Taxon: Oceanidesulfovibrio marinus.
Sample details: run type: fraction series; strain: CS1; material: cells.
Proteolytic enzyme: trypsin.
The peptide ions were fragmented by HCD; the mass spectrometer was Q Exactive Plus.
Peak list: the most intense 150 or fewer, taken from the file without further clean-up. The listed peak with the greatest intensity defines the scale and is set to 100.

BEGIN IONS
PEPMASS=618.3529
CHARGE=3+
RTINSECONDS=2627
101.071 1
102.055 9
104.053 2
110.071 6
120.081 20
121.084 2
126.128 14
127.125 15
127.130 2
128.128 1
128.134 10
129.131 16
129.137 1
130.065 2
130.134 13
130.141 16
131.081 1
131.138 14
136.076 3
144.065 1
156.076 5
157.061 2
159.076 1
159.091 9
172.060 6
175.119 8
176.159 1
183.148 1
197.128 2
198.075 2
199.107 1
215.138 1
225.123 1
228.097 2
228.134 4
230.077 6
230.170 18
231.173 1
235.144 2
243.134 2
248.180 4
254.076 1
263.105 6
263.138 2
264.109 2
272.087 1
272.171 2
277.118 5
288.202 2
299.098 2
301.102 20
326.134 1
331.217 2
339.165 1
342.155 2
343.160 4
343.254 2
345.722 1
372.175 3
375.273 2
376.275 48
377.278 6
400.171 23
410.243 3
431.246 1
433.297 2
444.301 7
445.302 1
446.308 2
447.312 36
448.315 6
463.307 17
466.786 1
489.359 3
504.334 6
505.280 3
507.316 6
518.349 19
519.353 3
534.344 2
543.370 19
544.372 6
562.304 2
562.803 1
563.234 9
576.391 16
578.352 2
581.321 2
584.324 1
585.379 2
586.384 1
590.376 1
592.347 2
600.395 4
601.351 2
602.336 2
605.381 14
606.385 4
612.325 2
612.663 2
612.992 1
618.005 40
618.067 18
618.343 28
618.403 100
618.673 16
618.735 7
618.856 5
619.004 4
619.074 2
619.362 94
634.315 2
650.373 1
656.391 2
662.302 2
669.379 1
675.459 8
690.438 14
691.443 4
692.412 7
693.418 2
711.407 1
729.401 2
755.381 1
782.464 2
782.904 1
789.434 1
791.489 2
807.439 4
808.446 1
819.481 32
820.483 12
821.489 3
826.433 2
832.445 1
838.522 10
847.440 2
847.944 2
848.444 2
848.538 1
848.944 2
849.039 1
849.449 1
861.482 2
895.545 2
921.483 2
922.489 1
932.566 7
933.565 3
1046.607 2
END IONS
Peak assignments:
* 376.275 = y1 +K[+229.1629]
* 447.312 = y2 +A
* 518.349 = y3 +A
* 605.381 = y4 +S
* 692.412 = y5 +S
* 807.439 = y6 +D
* 921.483 = y7 +N
* 331.217 = b1 +[+229.1629]-T
* 444.301 = b2 +I
* 543.370 = b3 +V
* 690.438 = b4 +F
* 819.481 = b5 +E
* 932.566 = b6 +L
* 1046.607 = b7 +N
* 789.434 = y6-H2O
* 791.489 = a5
* 131.081 = internal SA-CO
* 159.076 = internal SA
* 215.138 = internal EL-CO
* 225.123 = internal EL-H2O
* 228.134 = internal LN
* 230.077 = internal ND
* 243.134 = internal EL
* 277.118 = internal FE
* 343.160 = internal LND
* 102.055 = Imm-E
* 120.081 = Imm-F
* 230.170 = cleaved tag
* 126.128 = reporter ion
* 127.125 = reporter ion
* 127.130 = reporter ion
* 128.128 = reporter ion
* 128.134 = reporter ion
* 129.131 = reporter ion
* 129.137 = reporter ion
* 130.134 = reporter ion
* 130.141 = reporter ion
* 131.138 = reporter ion
* 121.084 = Imm-F 13C
* 231.173 = cleaved tag 13C
* 377.278 = y1 13C
* 445.302 = b2 13C
* 448.315 = y2 13C
* 519.353 = y3 13C
* 544.372 = b3 13C
* 606.385 = y4 13C
* 691.443 = b4 13C
* 693.418 = y5 13C
* 808.446 = y6 13C
* 820.483 = b5 13C
* 821.489 = b5 13C2
* 922.489 = y7 13C
* 933.565 = b6 13C
Best hit: [+229.1629]-TIVFELNDSSAAK[+229.1629] 0.99
Modified residues: a TMT 6/10/11-plex tag on the N-terminus and a TMT 6/10/11-plex tag on K13
Elemental formula: C77[13C]8H139N17[15N]2O26
Calculated mass: 1852.0348 Da
Precursor error: +1.1 ppm
Intensity explained: 43%
Backbone bonds with an ion: 12 of 12
Protein match: Cyclophilin-like domain-containing protein (DQK91_16420, A0A6P1ZD12)
Precursor neutral mass: 1852.037 Da
Peptide ends: one end was not made by the enzyme
Residues the ladder does not order: none